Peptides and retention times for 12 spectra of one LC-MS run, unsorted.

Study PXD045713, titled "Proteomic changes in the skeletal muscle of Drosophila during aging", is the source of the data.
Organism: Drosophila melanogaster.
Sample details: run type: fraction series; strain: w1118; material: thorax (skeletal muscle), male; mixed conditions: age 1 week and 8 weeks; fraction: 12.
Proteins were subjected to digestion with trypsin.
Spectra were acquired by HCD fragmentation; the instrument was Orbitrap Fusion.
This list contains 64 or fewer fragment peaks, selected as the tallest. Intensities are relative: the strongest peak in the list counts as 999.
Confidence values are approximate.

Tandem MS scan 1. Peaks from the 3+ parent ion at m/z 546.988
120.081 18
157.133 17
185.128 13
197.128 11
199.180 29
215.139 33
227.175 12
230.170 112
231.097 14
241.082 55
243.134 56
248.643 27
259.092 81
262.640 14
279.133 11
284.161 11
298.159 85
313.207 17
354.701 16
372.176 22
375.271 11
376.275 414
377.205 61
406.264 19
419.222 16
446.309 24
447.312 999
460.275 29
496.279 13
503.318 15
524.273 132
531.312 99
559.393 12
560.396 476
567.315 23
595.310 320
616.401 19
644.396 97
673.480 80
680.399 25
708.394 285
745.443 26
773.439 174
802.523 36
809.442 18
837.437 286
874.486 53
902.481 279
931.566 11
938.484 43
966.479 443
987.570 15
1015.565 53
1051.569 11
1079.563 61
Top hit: (tmt)-M(ox)FALEELLAK(tmt) 0.99
Labelled peaks: 120.081 imm. F, 157.133 internal-AL-CO, 185.128 internal-AL, 199.180 internal-LL-CO, 215.139 internal-LE-CO, 227.175 internal-LL, 230.170 cleaved tag, 231.097 internal-EE-CO, 241.082 internal-EE-H2O, 243.134 internal-LE, 259.092 internal-EE, 372.176 internal-LEE, 376.275 y1, 377.205 b1, 447.312 y2, 460.275 b2-CH4SO, 496.279 a2, 524.273 b2, 531.312 b3-CH4SO, 560.396 y3, 567.315 a3, 595.310 b3, 644.396 b4-CH4SO, 673.480 y4, 680.399 a4, 708.394 b4, 773.439 b5-CH4SO, 802.523 y5, 809.442 a5, 837.437 b5, 902.481 b6-CH4SO, 931.566 y6, 938.484 a6, 966.479 b6, 1015.565 b7-CH4SO, 1051.569 a7, 1079.563 b7
Recorded at 123.8 min

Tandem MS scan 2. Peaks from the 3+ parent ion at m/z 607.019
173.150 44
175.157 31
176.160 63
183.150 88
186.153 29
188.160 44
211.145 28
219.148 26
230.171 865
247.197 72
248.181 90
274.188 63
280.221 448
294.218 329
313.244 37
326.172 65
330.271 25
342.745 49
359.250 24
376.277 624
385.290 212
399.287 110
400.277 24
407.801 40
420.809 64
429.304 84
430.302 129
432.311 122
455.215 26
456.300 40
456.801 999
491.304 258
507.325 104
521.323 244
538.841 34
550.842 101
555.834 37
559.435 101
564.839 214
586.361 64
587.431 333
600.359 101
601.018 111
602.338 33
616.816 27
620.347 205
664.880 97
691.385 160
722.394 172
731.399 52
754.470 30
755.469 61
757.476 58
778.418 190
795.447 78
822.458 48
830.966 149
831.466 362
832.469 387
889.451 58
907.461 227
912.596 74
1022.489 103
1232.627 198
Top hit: (tmt)-K(tmt)PIDESAEDK(tmt) 0.98
Labelled peaks: 183.150 internal-PI-CO, 211.145 internal-PI, 230.171 cleaved tag, 294.218 b1^2+, 326.172 internal-PID, 342.745 b2^2+, 359.250 y1-NH3, 376.277 y1, 399.287 b3^2+, 455.215 internal-PIDE, 456.801 b4^2+, 491.304 y2, 521.323 b5^2+, 555.834 b6-H2O^2+, 559.435 a1, 564.839 b6^2+, 587.431 b1, 600.359 b7^2+, 601.018 precursor-H2O^3+, 602.338 y3-H2O, 616.816 y9^2+, 620.347 y3, 664.880 b8^2+, 691.385 y4, 722.394 b9^2+, 778.418 y5, 889.451 y6-H2O, 907.461 y6, 912.596 b4, 1022.489 y7, 1232.627 y9
Recorded at 33.7 min

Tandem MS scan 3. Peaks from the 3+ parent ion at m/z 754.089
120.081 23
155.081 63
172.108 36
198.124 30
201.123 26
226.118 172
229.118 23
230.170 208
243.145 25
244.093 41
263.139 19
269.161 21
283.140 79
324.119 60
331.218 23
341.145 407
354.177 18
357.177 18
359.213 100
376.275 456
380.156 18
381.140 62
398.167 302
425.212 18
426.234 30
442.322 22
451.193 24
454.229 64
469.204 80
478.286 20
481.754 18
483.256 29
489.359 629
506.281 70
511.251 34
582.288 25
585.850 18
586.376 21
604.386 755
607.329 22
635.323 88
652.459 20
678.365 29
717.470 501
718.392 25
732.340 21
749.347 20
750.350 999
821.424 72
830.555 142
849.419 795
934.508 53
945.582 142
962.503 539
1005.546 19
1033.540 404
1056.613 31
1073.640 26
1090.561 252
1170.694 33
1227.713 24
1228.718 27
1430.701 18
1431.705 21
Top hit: (tmt)-EFEDVLAGPQDLIDLK(tmt) 0.99
Labelled peaks: 120.081 imm. F, 155.081 internal-GP, 198.124 internal-PQ-CO, 201.123 internal-DL-CO, 226.118 internal-PQ, 229.118 internal-DL, 230.170 cleaved tag, 244.093 internal-QD, 283.140 internal-GPQ, 331.218 a1, 341.145 internal-PQD, 354.177 internal-AGPQ, 357.177 internal-QDL, 359.213 b1, 376.275 y1, 398.167 internal-GPQD, 454.229 internal-PQDL, 478.286 a2, 489.359 y2, 506.281 b2, 585.850 y8^2+, 586.376 y3-H2O, 604.386 y3, 607.329 a3, 635.323 b3, 717.470 y4, 732.340 b4-H2O, 750.350 b4, 821.424 a5, 830.555 y5, 849.419 b5, 934.508 a6, 945.582 y6, 962.503 b6, 1005.546 a7, 1033.540 b7, 1056.613 y7-NH3, 1073.640 y7, 1090.561 b8, 1170.694 y8, 1227.713 y9, 1228.718 y9 isotope, 1430.701 b11, 1431.705 b11 isotope
Recorded at 132.0 min

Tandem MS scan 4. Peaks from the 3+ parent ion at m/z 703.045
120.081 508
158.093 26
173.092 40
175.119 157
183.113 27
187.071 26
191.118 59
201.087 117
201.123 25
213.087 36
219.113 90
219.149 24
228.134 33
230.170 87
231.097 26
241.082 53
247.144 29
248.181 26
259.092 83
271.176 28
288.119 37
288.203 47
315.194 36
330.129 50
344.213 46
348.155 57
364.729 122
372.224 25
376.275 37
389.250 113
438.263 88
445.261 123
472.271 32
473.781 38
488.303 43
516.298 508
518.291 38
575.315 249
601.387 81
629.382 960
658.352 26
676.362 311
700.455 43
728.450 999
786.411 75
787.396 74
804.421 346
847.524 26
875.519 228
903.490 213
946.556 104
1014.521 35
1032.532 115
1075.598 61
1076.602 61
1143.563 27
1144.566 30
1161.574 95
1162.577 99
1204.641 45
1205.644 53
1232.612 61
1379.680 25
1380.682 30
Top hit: (tmt)-NTAIVFAEEVQTGETLR 0.99
Labelled peaks: 120.081 imm. F, 158.093 y1-NH3, 173.092 internal-TA, 175.119 y1, 187.071 internal-GE, 191.118 internal-FA-CO, 201.087 internal-AE, 213.087 internal-ET-H2O, 219.113 internal-FA, 219.149 internal-VF-CO, 228.134 internal-VQ, 230.170 cleaved tag, 231.097 internal-ET, 241.082 internal-EE-H2O, 247.144 internal-VF, 259.092 internal-EE, 271.176 y2-NH3, 288.119 internal-TGE, 288.203 y2, 330.129 internal-AEE, 344.213 b1, 348.155 internal-FAE, 372.224 y3-NH3, 389.250 y3, 445.261 b2, 488.303 a3, 516.298 b3, 518.291 y4, 575.315 y5, 601.387 a4, 629.382 b4, 658.352 y6-H2O, 676.362 y6, 700.455 a5, 728.450 b5, 786.411 y7-H2O, 787.396 y7-NH3, 804.421 y7, 847.524 a6, 875.519 b6, 903.490 y8, 946.556 b7, 1014.521 y9-H2O, 1032.532 y9, 1075.598 b8, 1076.602 b8 isotope, 1143.563 y10-H2O, 1144.566 y10-H2O isotope, 1161.574 y10, 1162.577 y10 isotope, 1204.641 b9, 1205.644 b9 isotope, 1232.612 y11, 1379.680 y12, 1380.682 y12 isotope
Recorded at 91.8 min

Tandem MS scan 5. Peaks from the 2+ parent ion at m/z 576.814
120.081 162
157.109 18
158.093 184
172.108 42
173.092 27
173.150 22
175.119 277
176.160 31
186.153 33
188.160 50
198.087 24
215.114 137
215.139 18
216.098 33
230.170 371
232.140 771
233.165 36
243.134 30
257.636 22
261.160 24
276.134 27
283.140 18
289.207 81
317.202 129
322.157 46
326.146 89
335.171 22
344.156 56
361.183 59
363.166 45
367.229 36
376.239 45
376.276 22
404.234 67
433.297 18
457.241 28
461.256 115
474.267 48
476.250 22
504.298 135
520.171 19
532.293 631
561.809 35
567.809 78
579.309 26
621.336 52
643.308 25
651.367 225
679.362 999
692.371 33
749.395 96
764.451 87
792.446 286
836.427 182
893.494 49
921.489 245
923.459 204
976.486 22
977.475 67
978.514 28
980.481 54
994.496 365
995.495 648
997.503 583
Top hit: (tmt)-SSGAFIEGR 0.99
Labelled peaks: 120.081 imm. F, 157.109 y1-H2O, 158.093 y1-NH3, 175.119 y1, 198.087 internal-SGA-H2O, 215.114 y2-NH3, 215.139 internal-IE-CO, 216.098 internal-SGA, 230.170 cleaved tag, 232.140 y2, 233.165 internal-FI-CO, 243.134 internal-IE, 261.160 internal-FI, 276.134 internal-GAF, 289.207 a1, 317.202 b1, 344.156 y3-NH3, 361.183 y3, 363.166 internal-SGAF, 376.239 a2, 404.234 b2, 457.241 y4-NH3, 461.256 b3, 474.267 y4, 504.298 a4, 532.293 b4, 567.809 precursor-H2O^2+, 621.336 y5, 651.367 a5, 679.362 b5, 692.371 y6, 749.395 y7, 764.451 a6, 792.446 b6, 836.427 y8, 893.494 a7, 921.489 b7, 978.514 b8
Recorded at 34.1 min

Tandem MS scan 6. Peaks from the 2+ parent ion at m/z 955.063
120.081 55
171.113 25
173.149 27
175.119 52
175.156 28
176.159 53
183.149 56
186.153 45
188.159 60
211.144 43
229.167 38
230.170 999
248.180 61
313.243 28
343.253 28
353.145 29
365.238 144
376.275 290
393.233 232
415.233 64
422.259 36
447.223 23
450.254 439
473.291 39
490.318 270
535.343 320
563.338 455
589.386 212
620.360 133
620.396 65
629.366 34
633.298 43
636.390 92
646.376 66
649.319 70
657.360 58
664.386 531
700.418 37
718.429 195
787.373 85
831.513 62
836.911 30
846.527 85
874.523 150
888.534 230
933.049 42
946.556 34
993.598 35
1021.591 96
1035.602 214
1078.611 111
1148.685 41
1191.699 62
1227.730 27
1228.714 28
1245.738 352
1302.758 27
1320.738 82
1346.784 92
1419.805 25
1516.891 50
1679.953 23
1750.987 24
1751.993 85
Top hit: (tmt)-YGITPIFGIEVNK(tmt) 0.99
Labelled peaks: 120.081 imm. F, 171.113 internal-GI, 183.149 internal-PI-CO, 211.144 internal-PI, 230.170 cleaved tag, 365.238 a1, 376.275 y1, 393.233 b1, 415.233 internal-PIFG, 422.259 a2, 447.223 internal-FGIE, 450.254 b2, 473.291 y2-NH3, 490.318 y2, 535.343 a3, 563.338 b3, 589.386 y3, 636.390 a4, 646.376 b4-H2O, 657.360 internal-PIFGIE, 664.386 b4, 700.418 y4-H2O, 718.429 y4, 831.513 y5, 846.527 a6, 874.523 b6, 888.534 y6, 946.556 precursor-NH3^2+, 993.598 a7, 1021.591 b7, 1035.602 y7, 1078.611 b8, 1148.685 y8, 1191.699 b9, 1227.730 y9-H2O, 1228.714 y9-NH3, 1245.738 y9, 1320.738 b10, 1346.784 y10, 1419.805 b11, 1516.891 y12
Recorded at 118.9 min

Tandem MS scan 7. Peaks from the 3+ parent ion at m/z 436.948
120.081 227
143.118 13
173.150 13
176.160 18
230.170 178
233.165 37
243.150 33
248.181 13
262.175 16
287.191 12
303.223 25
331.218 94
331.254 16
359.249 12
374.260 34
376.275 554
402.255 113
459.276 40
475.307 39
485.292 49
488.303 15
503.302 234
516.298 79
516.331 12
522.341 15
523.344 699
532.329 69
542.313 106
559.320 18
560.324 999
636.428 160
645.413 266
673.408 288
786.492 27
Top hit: (tmt)-TATGILFK(tmt) 0.99
Labelled peaks: 120.081 imm. F, 230.170 cleaved tag, 262.175 y2^2+, 303.223 a1, 331.218 b1, 359.249 y1-NH3, 374.260 a2, 376.275 y1, 402.255 b2, 475.307 a3, 485.292 b3-H2O, 503.302 b3, 523.344 y2, 532.329 a4, 542.313 b4-H2O, 560.324 b4, 636.428 y3, 645.413 a5, 673.408 b5, 786.492 b6
Recorded at 79.4 min

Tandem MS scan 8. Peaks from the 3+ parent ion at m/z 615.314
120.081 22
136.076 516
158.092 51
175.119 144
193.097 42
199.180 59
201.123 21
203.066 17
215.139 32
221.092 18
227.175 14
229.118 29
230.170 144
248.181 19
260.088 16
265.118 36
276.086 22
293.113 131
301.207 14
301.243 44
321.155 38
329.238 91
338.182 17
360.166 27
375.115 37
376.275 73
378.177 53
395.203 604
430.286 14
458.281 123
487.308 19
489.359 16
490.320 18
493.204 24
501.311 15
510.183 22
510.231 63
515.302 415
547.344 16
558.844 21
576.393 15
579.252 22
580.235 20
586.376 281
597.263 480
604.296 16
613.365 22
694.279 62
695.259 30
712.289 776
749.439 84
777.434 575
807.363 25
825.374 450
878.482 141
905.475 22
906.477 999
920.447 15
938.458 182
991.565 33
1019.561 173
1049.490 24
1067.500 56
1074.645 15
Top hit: (tmt)-VEGVYELIDSDGYR 0.99
Labelled peaks: 136.076 imm. Y, 158.092 y1-NH3, 175.119 y1, 193.097 internal-GY-CO, 199.180 internal-LI-CO, 201.123 internal-ID-CO, 203.066 internal-DS, 221.092 internal-GY, 227.175 internal-LI, 229.118 internal-ID, 230.170 cleaved tag, 260.088 internal-SDG, 265.118 internal-YE-CO, 293.113 internal-YE, 301.243 a1, 321.155 y2-NH3, 329.238 b1, 338.182 y2, 375.115 internal-DSDG, 378.177 y3-NH3, 395.203 y3, 430.286 a2, 458.281 b2, 487.308 a3, 493.204 y4-NH3, 510.231 y4, 515.302 b3, 579.252 y5-H2O, 580.235 y5-NH3, 597.263 y5, 694.279 y6-H2O, 695.259 y6-NH3, 712.289 y6, 749.439 a5, 777.434 b5, 807.363 y7-H2O, 825.374 y7, 878.482 a6, 906.477 b6, 920.447 y8-H2O, 938.458 y8, 991.565 a7, 1019.561 b7, 1049.490 y9-H2O, 1067.500 y9
Recorded at 94.9 min

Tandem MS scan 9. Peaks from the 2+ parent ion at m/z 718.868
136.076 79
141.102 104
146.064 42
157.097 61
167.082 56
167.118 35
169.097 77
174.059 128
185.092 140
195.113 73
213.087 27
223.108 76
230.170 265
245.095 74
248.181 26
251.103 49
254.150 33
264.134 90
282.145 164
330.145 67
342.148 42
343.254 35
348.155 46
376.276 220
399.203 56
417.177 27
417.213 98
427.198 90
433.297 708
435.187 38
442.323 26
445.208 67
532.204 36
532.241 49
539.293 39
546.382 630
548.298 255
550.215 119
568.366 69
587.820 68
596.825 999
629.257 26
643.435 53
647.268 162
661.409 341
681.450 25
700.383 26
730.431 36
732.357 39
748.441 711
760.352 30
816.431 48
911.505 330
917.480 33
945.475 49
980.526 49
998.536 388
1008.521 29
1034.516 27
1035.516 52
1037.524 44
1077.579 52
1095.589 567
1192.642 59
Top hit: (ac)-MAPPSYSDLGK(tmt) 0.99
Labelled peaks: 136.076 imm. Y, 141.102 internal-AP-CO, 146.064 a1, 157.097 internal-PS-CO, 167.082 internal-PS-H2O, 167.118 internal-PP-CO, 169.097 internal-AP, 174.059 b1, 185.092 internal-PS, 195.113 internal-PP, 223.108 internal-SY-CO, 230.170 cleaved tag, 245.095 b2, 251.103 internal-SY, 264.134 internal-PPS-H2O, 282.145 internal-PPS, 330.145 internal-PSY-H2O, 342.148 b3, 348.155 internal-PSY, 376.276 y1, 433.297 y2, 435.187 internal-PSYS, 445.208 internal-PPSY, 532.241 internal-PPSYS, 539.293 y8-H2O^2+, 546.382 y3, 548.298 y8^2+, 550.215 internal-PSYSD, 587.820 y9-H2O^2+, 596.825 y9^2+, 647.268 internal-PPSYSD, 661.409 y4, 730.431 y5-H2O, 748.441 y5, 911.505 y6, 980.526 y7-H2O, 998.536 y7, 1077.579 y8-H2O, 1095.589 y8, 1192.642 y9
Recorded at 72.0 min

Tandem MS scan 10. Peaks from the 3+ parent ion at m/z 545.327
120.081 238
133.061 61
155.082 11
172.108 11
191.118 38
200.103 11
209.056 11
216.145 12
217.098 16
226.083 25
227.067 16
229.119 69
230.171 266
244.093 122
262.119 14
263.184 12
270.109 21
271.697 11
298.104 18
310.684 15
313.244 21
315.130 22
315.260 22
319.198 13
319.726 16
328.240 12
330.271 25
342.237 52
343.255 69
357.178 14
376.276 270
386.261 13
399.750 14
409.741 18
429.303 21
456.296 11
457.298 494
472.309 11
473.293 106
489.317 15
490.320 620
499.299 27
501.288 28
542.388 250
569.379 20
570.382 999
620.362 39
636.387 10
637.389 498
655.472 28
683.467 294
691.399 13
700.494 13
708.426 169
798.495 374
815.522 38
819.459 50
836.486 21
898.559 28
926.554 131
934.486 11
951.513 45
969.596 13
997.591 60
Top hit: (tmt)-LNIIDQAFNK(tmt) 0.99
Labelled peaks: 120.081 imm. F, 172.108 internal-QA-CO, 200.103 internal-QA, 229.119 internal-ID, 230.171 cleaved tag, 244.093 internal-DQ, 262.119 internal-FN, 310.684 y3-NH3^2+, 315.130 internal-DQA, 315.260 a1, 319.198 y3^2+, 343.255 b1, 357.178 internal-IDQ, 376.276 y1, 429.303 a2, 457.298 b2, 472.309 y2-H2O, 473.293 y2-NH3, 490.320 y2, 542.388 a3, 570.382 b3, 620.362 y3-NH3, 637.389 y3, 655.472 a4, 683.467 b4, 691.399 y4-NH3, 708.426 y4, 798.495 b5, 819.459 y5-NH3, 836.486 y5, 898.559 a6, 926.554 b6, 934.486 y6-NH3, 951.513 y6, 969.596 a7, 997.591 b7
Recorded at 106.1 min

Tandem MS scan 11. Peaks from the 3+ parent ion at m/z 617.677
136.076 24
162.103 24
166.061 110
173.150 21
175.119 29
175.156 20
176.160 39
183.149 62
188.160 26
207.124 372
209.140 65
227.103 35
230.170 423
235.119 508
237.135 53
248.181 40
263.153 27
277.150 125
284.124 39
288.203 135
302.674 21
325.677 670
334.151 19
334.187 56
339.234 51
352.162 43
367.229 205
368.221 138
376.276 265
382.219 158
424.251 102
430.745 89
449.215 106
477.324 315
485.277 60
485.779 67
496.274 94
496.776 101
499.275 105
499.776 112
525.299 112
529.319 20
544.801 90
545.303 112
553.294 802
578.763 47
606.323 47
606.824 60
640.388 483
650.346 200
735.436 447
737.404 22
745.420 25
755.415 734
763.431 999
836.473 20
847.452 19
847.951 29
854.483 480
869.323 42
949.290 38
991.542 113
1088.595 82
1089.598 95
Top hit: (tmt)-HGEPLPHVDYTK(tmt) 0.99
Labelled peaks: 136.076 imm. Y, 207.124 internal-PH-CO, 209.140 internal-HV-CO, 227.103 internal-EP, 230.170 cleaved tag, 235.119 internal-PH, 237.135 internal-HV, 277.150 b3^2+, 284.124 internal-GEP, 325.677 b4^2+, 334.187 internal-PHV, 339.234 a1, 352.162 internal-HVD, 367.229 b1, 376.276 y1, 382.219 b5^2+, 424.251 b2, 430.745 b6^2+, 449.215 internal-PHVD, 477.324 y2, 496.274 y6^2+, 496.776 y6^2+ isotope, 499.275 b7^2+, 499.776 b7^2+ isotope, 525.299 a3, 544.801 y7^2+, 545.303 y7^2+ isotope, 553.294 b3, 606.323 b9^2+, 606.824 b9^2+ isotope, 640.388 y3, 650.346 b4, 735.436 a5, 737.404 y4-H2O, 745.420 b5-H2O, 755.415 y4, 763.431 b5, 836.473 y5-H2O, 854.483 y5, 991.542 y6, 1088.595 y7, 1089.598 y7 isotope
Recorded at 38.1 min

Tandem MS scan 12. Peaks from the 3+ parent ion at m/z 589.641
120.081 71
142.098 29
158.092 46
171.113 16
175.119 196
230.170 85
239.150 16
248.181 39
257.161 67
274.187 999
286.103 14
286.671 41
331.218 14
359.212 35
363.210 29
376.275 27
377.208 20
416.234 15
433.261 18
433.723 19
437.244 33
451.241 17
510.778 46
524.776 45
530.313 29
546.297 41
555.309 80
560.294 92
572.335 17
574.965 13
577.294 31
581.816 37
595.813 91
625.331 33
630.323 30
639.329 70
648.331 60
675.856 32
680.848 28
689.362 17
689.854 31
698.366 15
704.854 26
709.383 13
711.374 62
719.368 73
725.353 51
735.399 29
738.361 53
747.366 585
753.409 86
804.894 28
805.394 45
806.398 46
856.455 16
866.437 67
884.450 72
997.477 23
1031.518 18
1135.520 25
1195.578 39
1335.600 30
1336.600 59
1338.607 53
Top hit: (tmt)-EGRPTMFAASTDVR 0.99
Labelled peaks: 120.081 imm. F, 158.092 y1-NH3, 175.119 y1, 230.170 cleaved tag, 257.161 y2-NH3, 274.187 y2, 286.671 b3^2+, 331.218 a1, 359.212 b1, 377.208 b5-NH3^2+, 416.234 b2, 433.723 y8^2+, 451.241 b6^2+, 524.776 b7^2+, 555.309 b3-NH3, 560.294 b8^2+, 572.335 b3, 577.294 y5, 595.813 b9^2+, 630.323 y6-H2O, 639.329 b10^2+, 648.331 y6, 680.848 b11-H2O^2+, 689.854 b11^2+, 704.854 y13^2+, 719.368 y7, 738.361 b12-H2O^2+, 747.366 b12^2+, 753.409 b5-NH3, 866.437 y8, 884.450 b6-NH3, 997.477 y9, 1031.518 b7-NH3, 1195.578 y11
Recorded at 39.2 min